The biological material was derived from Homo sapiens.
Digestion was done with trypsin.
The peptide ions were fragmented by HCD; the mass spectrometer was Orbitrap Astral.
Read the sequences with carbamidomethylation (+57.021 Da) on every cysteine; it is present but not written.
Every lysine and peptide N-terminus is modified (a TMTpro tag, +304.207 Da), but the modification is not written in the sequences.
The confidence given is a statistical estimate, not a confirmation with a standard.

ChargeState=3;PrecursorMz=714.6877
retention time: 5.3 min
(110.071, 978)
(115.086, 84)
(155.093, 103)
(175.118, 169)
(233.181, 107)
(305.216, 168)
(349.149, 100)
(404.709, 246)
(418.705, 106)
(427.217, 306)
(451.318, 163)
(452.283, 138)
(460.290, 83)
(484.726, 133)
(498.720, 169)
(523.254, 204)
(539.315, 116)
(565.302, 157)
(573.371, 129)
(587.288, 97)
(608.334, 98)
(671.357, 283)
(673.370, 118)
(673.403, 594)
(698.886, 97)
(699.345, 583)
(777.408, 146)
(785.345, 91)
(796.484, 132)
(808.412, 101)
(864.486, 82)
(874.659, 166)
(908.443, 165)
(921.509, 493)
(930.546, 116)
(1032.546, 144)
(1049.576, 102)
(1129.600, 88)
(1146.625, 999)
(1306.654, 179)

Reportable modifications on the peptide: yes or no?
Modifications to report: none.

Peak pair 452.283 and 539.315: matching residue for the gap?
Observed 87.032, residue mass 87.032, matched to serine (S).

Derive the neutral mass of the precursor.
Taking the proton mass 1.00728 off the m/z and then multiplying by 3 gives 2141.041 Da.

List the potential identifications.
  FSCHCPQGYQLLATR (high)

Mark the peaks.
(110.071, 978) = immonium H
(115.086, 84) = ?
(155.093, 103) = ?
(175.118, 169) = y(1)
(233.181, 107) = ?
(305.216, 168) = whole tag
(349.149, 100) = int(QGY)
(404.709, 246) = ?
(418.705, 106) = b(4)^2
(427.217, 306) = ?
(451.318, 163) = ?
(452.283, 138) = b(1)
(460.290, 83) = y(4)
(484.726, 133) = ?
(498.720, 169) = b(5)^2
(523.254, 204) = ?
(539.315, 116) = b(2)
(565.302, 157) = y(10)-NH3^2
(573.371, 129) = y(5)
(587.288, 97) = ?
(608.334, 98) = ?
(671.357, 283) = ?
(673.370, 118) = ?
(673.403, 594) = ?
(698.886, 97) = ?
(699.345, 583) = b(3)
(777.408, 146) = ?
(785.345, 91) = b(10)^2
(796.484, 132) = ?
(808.412, 101) = ?
(864.486, 82) = y(7)
(874.659, 166) = ?
(908.443, 165) = ?
(921.509, 493) = y(8)
(930.546, 116) = ?
(1032.546, 144) = y(9)-NH3
(1049.576, 102) = y(9)
(1129.600, 88) = y(10)-NH3
(1146.625, 999) = y(10)
(1306.654, 179) = y(11)